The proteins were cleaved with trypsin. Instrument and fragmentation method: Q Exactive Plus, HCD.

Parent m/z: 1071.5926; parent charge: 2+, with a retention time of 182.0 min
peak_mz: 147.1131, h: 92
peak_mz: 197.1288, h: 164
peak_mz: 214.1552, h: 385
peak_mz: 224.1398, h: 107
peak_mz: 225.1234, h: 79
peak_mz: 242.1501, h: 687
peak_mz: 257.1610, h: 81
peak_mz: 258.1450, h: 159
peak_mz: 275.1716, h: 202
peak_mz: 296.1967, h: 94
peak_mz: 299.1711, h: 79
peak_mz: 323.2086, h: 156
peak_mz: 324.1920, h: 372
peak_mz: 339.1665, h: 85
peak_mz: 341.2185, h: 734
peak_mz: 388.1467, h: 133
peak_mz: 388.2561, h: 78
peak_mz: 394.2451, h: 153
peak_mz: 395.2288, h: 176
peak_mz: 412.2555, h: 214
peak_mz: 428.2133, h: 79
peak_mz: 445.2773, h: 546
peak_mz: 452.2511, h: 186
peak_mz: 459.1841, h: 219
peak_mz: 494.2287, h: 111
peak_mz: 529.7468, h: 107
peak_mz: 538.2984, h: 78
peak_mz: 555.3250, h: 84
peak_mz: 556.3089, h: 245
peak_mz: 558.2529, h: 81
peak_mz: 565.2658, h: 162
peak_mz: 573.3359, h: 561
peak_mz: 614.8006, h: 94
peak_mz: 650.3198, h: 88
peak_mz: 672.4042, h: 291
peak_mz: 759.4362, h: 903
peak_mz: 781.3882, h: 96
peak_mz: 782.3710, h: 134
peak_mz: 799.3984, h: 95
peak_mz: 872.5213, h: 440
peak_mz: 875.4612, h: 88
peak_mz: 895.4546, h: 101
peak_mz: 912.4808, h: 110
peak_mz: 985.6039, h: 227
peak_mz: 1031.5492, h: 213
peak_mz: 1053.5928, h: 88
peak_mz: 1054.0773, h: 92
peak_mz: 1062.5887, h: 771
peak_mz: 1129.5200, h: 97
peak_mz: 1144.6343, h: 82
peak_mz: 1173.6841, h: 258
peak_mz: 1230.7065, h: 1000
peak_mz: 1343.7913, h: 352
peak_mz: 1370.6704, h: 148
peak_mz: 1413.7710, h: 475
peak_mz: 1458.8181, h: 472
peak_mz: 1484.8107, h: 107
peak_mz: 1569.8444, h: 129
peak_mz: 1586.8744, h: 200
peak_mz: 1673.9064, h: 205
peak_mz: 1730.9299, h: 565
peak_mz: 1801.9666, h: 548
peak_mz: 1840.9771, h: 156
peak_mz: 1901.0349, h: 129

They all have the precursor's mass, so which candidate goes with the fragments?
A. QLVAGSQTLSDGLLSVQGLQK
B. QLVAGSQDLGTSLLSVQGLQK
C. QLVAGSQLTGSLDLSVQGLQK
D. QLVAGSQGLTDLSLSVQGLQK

QLVAGSQDLGTSLLSVQGLQK, choice B.

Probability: 0.99
Peaks accounted for:
* 147.11 = y1
* 275.17 = y2
* 388.26 = y3
* 445.28 = y4
* 573.34 = y5
* 672.40 = y6
* 759.44 = y7
* 872.52 = y8
* 985.60 = y9
* 1173.68 = y11
* 1230.71 = y12
* 1343.79 = y13
* 1458.82 = y14
* 1586.87 = y15
* 1673.91 = y16
* 1730.93 = y17
* 1801.97 = y18
* 1901.03 = y19
* 242.15 = b2
* 341.22 = b3
* 412.26 = b4
* 556.31 = b6
* 799.40 = b8
* 912.48 = b9
* 1569.84 = b16
* 257.16 = y2-H2O
* 258.15 = y2-NH3
* 224.14 = b2-H2O
* 225.12 = b2-NH3
* 323.21 = b3-H2O
* 324.19 = b3-NH3
* 394.25 = b4-H2O
* 395.23 = b4-NH3
* 452.25 = b5-NH3
* 538.30 = b6-H2O
* 781.39 = b8-H2O
* 782.37 = b8-NH3
* 895.45 = b9-NH3
* 214.16 = a2
* 1062.59 = prec-H2O^2
* 299.17 = int. QGL
* 388.15 = int. GSQD